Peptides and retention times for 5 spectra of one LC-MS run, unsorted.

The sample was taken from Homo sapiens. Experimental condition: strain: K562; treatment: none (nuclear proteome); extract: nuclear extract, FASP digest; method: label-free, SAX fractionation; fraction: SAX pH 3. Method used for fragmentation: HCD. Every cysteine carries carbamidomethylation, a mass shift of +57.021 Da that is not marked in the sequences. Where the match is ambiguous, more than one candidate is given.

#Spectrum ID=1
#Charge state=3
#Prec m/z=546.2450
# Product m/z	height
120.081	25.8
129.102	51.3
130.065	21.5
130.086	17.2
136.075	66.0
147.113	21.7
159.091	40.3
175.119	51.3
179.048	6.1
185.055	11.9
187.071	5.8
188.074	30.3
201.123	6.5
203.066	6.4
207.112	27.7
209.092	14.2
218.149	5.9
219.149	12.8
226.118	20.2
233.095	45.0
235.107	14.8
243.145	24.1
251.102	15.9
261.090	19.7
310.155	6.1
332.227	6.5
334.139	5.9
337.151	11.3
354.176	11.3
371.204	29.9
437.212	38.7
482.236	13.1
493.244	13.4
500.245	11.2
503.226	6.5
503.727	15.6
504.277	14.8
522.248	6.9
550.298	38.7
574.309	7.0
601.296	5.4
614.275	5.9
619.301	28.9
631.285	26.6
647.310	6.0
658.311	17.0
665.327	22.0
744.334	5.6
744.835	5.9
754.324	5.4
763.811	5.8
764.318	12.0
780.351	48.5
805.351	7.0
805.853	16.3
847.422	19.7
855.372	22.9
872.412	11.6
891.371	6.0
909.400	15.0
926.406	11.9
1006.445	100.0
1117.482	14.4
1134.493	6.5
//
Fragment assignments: 175.119 [y(1)]; 437.212 [y(3)]; 550.298 [y(4)]; 665.327 [y(5)]; 780.351 [y(6)]; 909.400 [y(7)]; 1006.445 [y(8)]; 503.727 [y(8)++]; 1134.493 [y(9)]; 261.090 [b(2)]; 503.226 [b(4)]; 631.285 [b(5)]; 647.310 [y(5)-H2O]; 891.371 [y(7)-H2O]; 1117.482 [y(9)-NH3]; 744.334 [y(12)-H2O++]; 744.835 [y(12)-NH3++]; 233.095 [a(2)]; 226.118 [QP internal]; 243.145 [NK internal]; 371.204 [NKQ internal]; 500.245 [ENKQ internal]; 120.081 [Imm-F]
Interpretation: MENKQPEDDLFDR 99%
Elution time: 38.0 minutes

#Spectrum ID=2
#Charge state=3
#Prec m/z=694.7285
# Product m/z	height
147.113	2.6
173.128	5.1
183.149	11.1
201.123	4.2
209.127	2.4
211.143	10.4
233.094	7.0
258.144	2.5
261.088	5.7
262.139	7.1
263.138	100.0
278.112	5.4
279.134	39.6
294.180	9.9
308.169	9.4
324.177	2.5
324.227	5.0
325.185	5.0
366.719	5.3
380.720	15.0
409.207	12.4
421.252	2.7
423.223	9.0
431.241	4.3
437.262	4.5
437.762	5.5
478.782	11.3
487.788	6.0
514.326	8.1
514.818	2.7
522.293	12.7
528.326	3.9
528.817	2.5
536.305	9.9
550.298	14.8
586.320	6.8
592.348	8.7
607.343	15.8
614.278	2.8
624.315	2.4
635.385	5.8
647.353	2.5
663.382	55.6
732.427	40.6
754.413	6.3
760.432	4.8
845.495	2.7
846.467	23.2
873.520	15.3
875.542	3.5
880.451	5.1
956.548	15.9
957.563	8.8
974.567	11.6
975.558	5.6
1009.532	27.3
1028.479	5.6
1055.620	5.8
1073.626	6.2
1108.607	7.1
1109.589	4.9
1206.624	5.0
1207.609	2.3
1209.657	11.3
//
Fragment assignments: 147.113 [y(1)]; 262.139 [y(2)]; 409.207 [y(3)]; 522.293 [y(4)]; 635.385 [y(5)]; 732.427 [y(6)]; 366.719 [y(6)++]; 846.467 [y(7)]; 1009.532 [y(8)]; 1108.607 [y(9)]; 1209.657 [y(10)]; 308.169 [b(3)]; 421.252 [b(4)]; 550.298 [b(5)]; 663.382 [b(6)]; 760.432 [b(7)]; 380.720 [b(7)++]; 873.520 [b(8)]; 437.262 [b(8)++]; 974.567 [b(9)]; 487.788 [b(9)++]; 1073.626 [b(10)]; 478.782 [b(9)-H2O++]; 1055.620 [b(10)-H2O]; 173.128 [TV-CO internal]; 183.149 [LP-CO internal]; 201.123 [TV internal]; 211.143 [LP internal]; 263.138 [VY internal]; 278.112 [YN internal]; 324.227 [LPL internal]; 325.185 [NPL internal]; 586.320 [PLLFD internal]
Interpretation: LGHIELPLTVYNPLLFDK 99%
Elution time: 199.3 minutes

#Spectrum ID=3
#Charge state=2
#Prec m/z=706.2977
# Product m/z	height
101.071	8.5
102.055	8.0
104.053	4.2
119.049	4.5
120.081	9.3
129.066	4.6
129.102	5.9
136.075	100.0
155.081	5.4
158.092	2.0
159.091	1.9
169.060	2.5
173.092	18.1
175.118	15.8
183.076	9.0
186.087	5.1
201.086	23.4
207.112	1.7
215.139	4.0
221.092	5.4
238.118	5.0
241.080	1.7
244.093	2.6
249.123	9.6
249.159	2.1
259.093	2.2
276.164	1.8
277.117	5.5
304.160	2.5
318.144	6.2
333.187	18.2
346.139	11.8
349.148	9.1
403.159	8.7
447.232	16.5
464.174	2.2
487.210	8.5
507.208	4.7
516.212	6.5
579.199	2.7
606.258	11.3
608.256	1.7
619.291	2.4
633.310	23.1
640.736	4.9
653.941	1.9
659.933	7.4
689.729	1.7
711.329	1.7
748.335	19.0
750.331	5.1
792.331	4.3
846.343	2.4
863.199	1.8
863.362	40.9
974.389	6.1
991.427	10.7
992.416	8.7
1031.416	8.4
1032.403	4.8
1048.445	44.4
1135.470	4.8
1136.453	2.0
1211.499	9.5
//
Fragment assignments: 175.118 [y(1)]; 276.164 [y(2)]; 333.187 [y(3)]; 447.232 [y(4)]; 633.310 [y(5)]; 748.335 [y(6)]; 863.362 [y(7)]; 991.427 [y(8)]; 1048.445 [y(9)]; 1211.499 [y(10)]; 606.258 [y(10)++]; 201.086 [b(2)]; 158.092 [y(1)-NH3]; 846.343 [y(7)-NH3]; 974.389 [y(8)-NH3]; 487.210 [y(8)-H2O++]; 1031.416 [y(9)-NH3]; 516.212 [y(9)-NH3++]; 183.076 [b(2)-H2O]; 346.139 [b(3)-H2O]; 403.159 [b(4)-H2O]; 102.055 [a(1)]; 173.092 [a(2)]; 186.087 [GQ internal]; 221.092 [YG internal]; 244.093 [QD internal]; 349.148 [YGQ internal]; 464.174 [YGQD internal]; 101.071 [Imm-Q]; 136.075 [Imm-Y]; 159.091 [Imm-W]
Interpretation: EAYGQDDWNGTR 99%
Elution time: 25.9 minutes

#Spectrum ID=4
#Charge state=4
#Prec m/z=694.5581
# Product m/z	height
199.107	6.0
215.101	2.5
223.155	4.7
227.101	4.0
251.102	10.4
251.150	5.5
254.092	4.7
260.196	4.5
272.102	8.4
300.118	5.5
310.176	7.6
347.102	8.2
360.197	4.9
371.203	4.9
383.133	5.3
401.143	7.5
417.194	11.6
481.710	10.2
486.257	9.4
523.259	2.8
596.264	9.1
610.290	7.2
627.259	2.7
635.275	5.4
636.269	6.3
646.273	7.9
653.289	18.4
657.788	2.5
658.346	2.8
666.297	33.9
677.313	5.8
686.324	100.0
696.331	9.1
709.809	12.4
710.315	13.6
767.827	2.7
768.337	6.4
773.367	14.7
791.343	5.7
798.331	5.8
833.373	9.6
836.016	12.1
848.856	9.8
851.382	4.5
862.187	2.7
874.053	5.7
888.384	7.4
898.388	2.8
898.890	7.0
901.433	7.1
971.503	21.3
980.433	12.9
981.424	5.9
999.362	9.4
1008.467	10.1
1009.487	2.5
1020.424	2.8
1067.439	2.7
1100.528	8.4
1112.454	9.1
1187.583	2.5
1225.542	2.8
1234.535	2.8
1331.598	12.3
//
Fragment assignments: 371.203 [y(3)]; 658.346 [y(6)]; 773.367 [y(7)]; 901.433 [y(8)]; 1234.535 [y(11)]; 1331.598 [y(12)]; 666.297 [y(12)++]; 709.809 [y(13)++]; 791.343 [y(14)++]; 848.856 [y(15)++]; 898.388 [y(16)++]; 251.150 [b(2)]; 596.264 [b(5)]; 653.289 [b(6)]; 851.382 [b(8)]; 980.433 [b(9)]; 657.788 [y(12)-NH3++]; 635.275 [b(6)-H2O]; 636.269 [b(6)-NH3]; 833.373 [b(8)-H2O]; 417.194 [b(8)-H2O++]; 481.710 [b(9)-H2O++]; 223.155 [a(2)]; 300.118 [PSD internal]; 710.315 [y(13)++ isotope]
Interpretation: HITEN[Deamidated]GPTEVDYSPSDMQDSSLSHK 99%
Elution time: 47.7 minutes

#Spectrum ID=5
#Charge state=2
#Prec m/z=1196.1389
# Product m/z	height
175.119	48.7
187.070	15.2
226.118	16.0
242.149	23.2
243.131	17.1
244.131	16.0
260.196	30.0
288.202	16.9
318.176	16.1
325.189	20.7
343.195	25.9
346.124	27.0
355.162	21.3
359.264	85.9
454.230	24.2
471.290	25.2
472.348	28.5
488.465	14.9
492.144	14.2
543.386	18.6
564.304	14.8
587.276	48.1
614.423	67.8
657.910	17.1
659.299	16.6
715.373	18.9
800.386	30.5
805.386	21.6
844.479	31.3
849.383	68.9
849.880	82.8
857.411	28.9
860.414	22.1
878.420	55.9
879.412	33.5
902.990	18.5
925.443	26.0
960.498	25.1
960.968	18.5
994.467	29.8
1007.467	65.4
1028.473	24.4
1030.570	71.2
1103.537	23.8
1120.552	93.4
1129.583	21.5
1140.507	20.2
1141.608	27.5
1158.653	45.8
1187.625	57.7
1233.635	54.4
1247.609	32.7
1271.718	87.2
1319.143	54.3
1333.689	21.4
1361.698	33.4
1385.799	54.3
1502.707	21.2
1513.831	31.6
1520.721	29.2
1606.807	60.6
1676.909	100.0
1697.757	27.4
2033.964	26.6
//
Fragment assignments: 260.196 [y(2)]; 359.264 [y(3)]; 472.348 [y(4)]; 543.386 [y(5)]; 614.423 [y(6)]; 844.479 [y(8)]; 1030.570 [y(10)]; 1158.653 [y(11)]; 1271.718 [y(12)]; 1513.831 [y(14)]; 1676.909 [y(15)]; 902.990 [y(16)++]; 242.149 [b(3)]; 343.195 [b(4)]; 587.276 [b(6)]; 715.373 [b(7)]; 878.420 [b(8)]; 1007.467 [b(9)]; 1120.552 [b(10)]; 1233.635 [b(11)]; 1361.698 [b(12)]; 1141.608 [y(11)-NH3]; 325.189 [b(4)-H2O]; 454.230 [b(5)-H2O]; 860.414 [b(8)-H2O]; 1103.537 [b(10)-NH3]; 1333.689 [a(12)]; 1187.625 [parent-NH3++]; 187.070 [DA internal]; 244.131 [DK internal]; 346.124 [TED internal]
Interpretation: AAVTEDKYEILQSVDDAAIVIK 99%
Elution time: 147.8 minutes